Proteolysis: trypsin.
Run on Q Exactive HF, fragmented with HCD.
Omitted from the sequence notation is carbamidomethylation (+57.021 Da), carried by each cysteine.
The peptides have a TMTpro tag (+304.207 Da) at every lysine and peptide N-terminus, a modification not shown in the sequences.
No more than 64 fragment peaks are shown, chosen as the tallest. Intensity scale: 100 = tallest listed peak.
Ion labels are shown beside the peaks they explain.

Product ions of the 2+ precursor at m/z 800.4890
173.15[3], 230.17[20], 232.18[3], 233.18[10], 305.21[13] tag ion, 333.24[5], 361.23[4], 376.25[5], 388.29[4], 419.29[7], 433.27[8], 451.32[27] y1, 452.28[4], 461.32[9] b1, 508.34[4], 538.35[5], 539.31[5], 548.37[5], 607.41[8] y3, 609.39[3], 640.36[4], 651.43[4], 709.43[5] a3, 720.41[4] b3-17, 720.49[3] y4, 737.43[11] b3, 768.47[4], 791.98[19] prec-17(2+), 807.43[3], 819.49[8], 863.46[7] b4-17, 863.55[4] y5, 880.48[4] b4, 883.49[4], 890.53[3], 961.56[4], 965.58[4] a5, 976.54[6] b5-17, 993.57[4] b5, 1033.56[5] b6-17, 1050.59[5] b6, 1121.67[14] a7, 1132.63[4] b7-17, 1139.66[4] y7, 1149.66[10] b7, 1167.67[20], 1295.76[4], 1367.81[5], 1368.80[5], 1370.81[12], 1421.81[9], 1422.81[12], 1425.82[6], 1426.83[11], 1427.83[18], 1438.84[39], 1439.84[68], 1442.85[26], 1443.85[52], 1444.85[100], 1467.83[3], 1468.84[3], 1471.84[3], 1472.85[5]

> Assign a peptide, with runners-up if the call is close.
RFEE[+14.0157]LGVK
Est. probability: 90%
Other possibilities: none found

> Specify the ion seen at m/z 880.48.
The ion observed at m/z 880.48 is b4. It represents the first 4 residues (RFEE), charge 1+.

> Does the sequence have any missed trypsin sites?
1 missed: after R1.

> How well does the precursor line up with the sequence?
-0.4 ppm, based on a calculated m/z of 800.4893.